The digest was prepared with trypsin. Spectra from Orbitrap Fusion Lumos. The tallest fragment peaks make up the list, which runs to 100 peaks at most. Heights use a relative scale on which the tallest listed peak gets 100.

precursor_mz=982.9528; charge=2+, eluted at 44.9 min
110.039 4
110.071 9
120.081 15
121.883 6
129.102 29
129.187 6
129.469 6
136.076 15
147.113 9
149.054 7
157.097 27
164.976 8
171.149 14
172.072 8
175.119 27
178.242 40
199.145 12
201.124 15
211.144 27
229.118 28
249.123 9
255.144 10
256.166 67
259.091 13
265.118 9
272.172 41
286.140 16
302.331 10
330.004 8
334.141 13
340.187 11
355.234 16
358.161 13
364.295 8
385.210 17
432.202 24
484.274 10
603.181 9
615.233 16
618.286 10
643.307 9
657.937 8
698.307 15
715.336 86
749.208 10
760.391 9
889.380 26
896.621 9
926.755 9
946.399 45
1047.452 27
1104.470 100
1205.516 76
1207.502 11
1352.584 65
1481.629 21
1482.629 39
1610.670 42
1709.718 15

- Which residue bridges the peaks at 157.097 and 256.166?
  Peak-to-peak difference 99.069; matches valine (V), residue mass 99.068.

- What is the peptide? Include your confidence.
  GVVVEEFTGTGC(+71.04)PWC(+57.02)PR
Assignment confidence: 0.90

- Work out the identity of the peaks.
  120.081 imm(F) | 129.102 a2 | 157.097 b2 | 171.149 internal-VV-CO | 175.119 y1 | 199.145 internal-VV | 201.124 internal-VE-CO | 229.118 internal-VE | 249.123 internal-FT | 255.144 y2-NH3 | 256.166 b3 | 259.091 internal-EE | 272.172 y2 | 355.234 b4 | 358.161 internal-VEE | 432.202 y3 | 484.274 b5 | 618.286 y4 | 698.307 y5-NH3 | 715.336 y5 | 760.391 b7 | 889.380 y6 | 946.399 y7 | 1047.452 y8 | 1104.470 y9 | 1205.516 y10 | 1352.584 y11 | 1481.629 y12 | 1610.670 y13

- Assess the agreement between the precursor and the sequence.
  The mass error is -0.5 ppm, as the calculated m/z is 982.9533.

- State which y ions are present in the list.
  y1, y2, y3, y4, y5, y6, y7, y8, y9, y10, y11, y12 and y13.